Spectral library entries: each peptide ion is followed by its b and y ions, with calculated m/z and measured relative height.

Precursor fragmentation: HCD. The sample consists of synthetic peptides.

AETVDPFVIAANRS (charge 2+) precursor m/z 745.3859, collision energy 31
[
201.087 28% = b(2)
262.151 2% = y(2)
302.135 29% = b(3)
376.194 5% = y(3)
401.203 2% = b(4)
439.248 1% = y(8)^2
447.231 9% = y(4)
487.775 8% = y(9)^2
516.230 8% = b(5)
518.268 25% = y(5)
631.352 34% = y(6)
730.421 14% = y(7)
760.351 2% = b(7)
859.420 3% = b(8)
877.489 8% = y(8)
972.504 1% = b(9)
974.542 100% = y(9)
1089.569 44% = y(10)
1188.637 9% = y(11)
1289.685 7% = y(12)
]

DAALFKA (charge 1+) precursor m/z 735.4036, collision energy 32
[
187.071 15% = b(2)
218.150 29% = y(2)
258.108 100% = b(3)
365.218 26% = y(3)
371.193 43% = b(4)
478.302 6% = y(4)
518.261 7% = b(5)
549.340 3% = y(5)
620.377 3% = y(6)
]

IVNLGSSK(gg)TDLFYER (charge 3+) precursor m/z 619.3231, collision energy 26
[
175.119 4% = y(1)
213.160 31% = b(2)
304.162 5% = y(2)
307.650 1% = y(4)^2
327.203 26% = b(3)
440.287 5% = b(4)
467.225 19% = y(3)
497.308 1% = b(5)
565.296 2% = b(10)^2
593.299 5% = y(8)^2
614.293 29% = y(4)
636.815 8% = y(9)^2
680.331 9% = y(10)^2
708.841 48% = y(11)^2
727.377 13% = y(5)
765.383 30% = y(12)^2
822.405 100% = y(13)^2
842.404 14% = y(6)
871.939 22% = y(14)^2
943.452 18% = y(7)
1129.585 2% = b(10)
1185.590 3% = y(8)
1242.669 1% = b(11)
1272.622 4% = y(9)
1359.654 2% = y(10)
1416.675 6% = y(11)
]

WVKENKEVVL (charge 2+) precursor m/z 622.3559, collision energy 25
[
132.102 4% = y(1)
231.170 27% = y(2)
286.155 26% = b(2)
330.239 2% = y(3)
393.219 2% = b(6)^2
457.740 6% = b(7)^2
479.782 32% = y(8)^2
507.274 39% = b(8)^2
529.316 5% = y(9)^2
556.809 100% = b(9)^2
587.376 2% = y(5)
657.336 3% = b(5)
701.419 4% = y(6)
785.430 3% = b(6)
830.462 9% = y(7)
914.473 5% = b(7)
958.557 29% = y(8)
1013.541 21% = b(8)
1057.625 2% = y(9)
1112.610 3% = b(9)
]

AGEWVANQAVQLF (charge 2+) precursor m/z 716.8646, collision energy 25
[
129.066 8% = b(2)
166.086 78% = y(1)
258.108 11% = b(3)
279.170 100% = y(2)
407.229 38% = y(3)
444.188 38% = b(4)
506.297 8% = y(4)
543.256 45% = b(5)
614.293 24% = b(6)
728.336 13% = b(7)
819.436 10% = y(7)
856.395 24% = b(8)
890.473 12% = y(8)
927.432 54% = b(9)
1026.500 71% = b(10)
1154.559 80% = b(11)
1267.643 8% = b(12)
]

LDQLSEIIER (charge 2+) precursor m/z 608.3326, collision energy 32
[
175.119 12% = y(1)
229.118 15% = b(2)
304.162 8% = y(2)
357.177 36% = b(3)
417.246 15% = y(3)
470.261 4% = b(4)
494.277 1% = y(8)^2
530.330 21% = y(4)
659.372 21% = y(5)
686.336 1% = b(6)
746.404 100% = y(6)
859.488 50% = y(7)
987.547 18% = y(8)
1102.574 19% = y(9)
]

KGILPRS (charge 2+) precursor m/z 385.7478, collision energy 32
[
186.124 4% = b(2)
299.208 3% = b(3)
359.204 17% = y(3)
412.292 2% = b(4)
472.288 19% = y(4)
509.345 1% = b(5)
585.372 18% = y(5)
642.393 100% = y(6)
]

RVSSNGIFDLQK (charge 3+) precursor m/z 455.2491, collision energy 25
[
147.113 5% = y(1)
256.177 2% = b(2)
272.646 4% = b(5)^2
275.171 3% = y(2)
301.156 9% = b(6)^2
325.679 12% = y(5)^2
343.209 3% = b(3)
382.221 2% = y(6)^2
388.255 9% = y(3)
430.241 7% = b(4)
503.282 15% = y(4)
544.284 5% = b(5)
545.288 1% = b(10)^2
601.305 87% = b(6)
650.351 100% = y(5)
714.389 11% = b(7)
763.435 4% = y(6)
820.456 3% = y(7)
]